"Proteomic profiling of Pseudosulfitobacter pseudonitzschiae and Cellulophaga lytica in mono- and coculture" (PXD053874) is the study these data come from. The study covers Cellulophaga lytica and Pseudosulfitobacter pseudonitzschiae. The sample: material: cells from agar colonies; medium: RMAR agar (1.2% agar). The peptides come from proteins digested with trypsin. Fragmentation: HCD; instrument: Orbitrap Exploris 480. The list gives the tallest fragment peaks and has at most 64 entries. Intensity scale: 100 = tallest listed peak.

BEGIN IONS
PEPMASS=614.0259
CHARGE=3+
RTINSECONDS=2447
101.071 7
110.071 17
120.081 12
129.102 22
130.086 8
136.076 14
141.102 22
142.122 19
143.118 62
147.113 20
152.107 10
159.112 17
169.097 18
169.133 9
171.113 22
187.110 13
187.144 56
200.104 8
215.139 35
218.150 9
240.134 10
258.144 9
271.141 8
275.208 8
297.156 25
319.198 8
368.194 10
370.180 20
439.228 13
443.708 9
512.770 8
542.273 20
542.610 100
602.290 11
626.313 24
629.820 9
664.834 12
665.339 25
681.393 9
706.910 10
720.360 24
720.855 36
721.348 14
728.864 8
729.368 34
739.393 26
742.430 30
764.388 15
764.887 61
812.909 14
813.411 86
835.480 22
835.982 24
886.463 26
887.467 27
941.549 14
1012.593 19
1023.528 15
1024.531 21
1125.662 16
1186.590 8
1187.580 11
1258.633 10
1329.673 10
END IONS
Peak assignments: 147.113 is y1 +K, 275.208 is y2 +K, 681.393 is y5 +YKD, 941.549 is y7 +FI, 1012.593 is y8 +A, 1125.662 is y9 +L, 706.910 is y12++ +TSV, 742.430 is y13++ +A, 835.480 is y15++ +SV, 171.113 is b2 +GI, 258.144 is b3 +S, 129.102 is y1-H2O, 130.086 is y1-NH3, 187.110 is y3-NH3++, 240.134 is b3-H2O, 143.118 is a2, 120.081 is imm(F), 136.076 is imm(Y), 835.982 is y15++ M+1
Proposed peptides:
- GISVATSVLAFIYKDKK 0.99
Modifications: none | Calculated monoisotopic mass: 1839.0506 Da | Precursor error: +2.9 ppm | Explained intensity: 26% | Precursor neutral mass: 1839.056 Da | Residues whose order the peaks leave open: G1-I2, T6-V8, F11-I12, Y13-D15
Probable second peptide in the scan: LTPAQAAYHFISGYTAK, 3+, precursor 613.66. Ions: 215.139 is b2, 218.150 is y2, 319.198 is y3, 626.313 is y6, 739.393 is y7, 886.463 is y8, 1023.528 is y9, 1186.590 is y10